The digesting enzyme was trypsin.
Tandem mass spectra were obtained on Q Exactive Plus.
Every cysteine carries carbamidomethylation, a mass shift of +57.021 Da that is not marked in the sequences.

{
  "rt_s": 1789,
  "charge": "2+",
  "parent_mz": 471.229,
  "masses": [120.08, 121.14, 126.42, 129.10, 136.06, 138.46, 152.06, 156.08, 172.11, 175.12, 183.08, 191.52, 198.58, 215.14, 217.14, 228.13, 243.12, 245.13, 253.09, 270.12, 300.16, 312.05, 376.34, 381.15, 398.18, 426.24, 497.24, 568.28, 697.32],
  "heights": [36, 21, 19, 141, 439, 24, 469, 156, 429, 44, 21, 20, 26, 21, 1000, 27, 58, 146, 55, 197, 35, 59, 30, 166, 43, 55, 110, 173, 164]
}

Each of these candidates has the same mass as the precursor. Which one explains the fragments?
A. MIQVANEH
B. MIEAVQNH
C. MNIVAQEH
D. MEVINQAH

Result: B, MIEAVQNH. Matching the b and y ions to the spectrum gives 3 for A, 7 for B, 1 for C and 1 for D.

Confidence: confident, 99%
Peak identities: 156.08 is y1, 270.12 is y2, 398.18 is y3, 497.24 is y4, 568.28 is y5, 697.32 is y6, 245.13 is b2, 253.09 is y2-NH3, 381.15 is y3-NH3, 217.14 is a2, 228.13 is internal VQ, 300.16 is internal EAV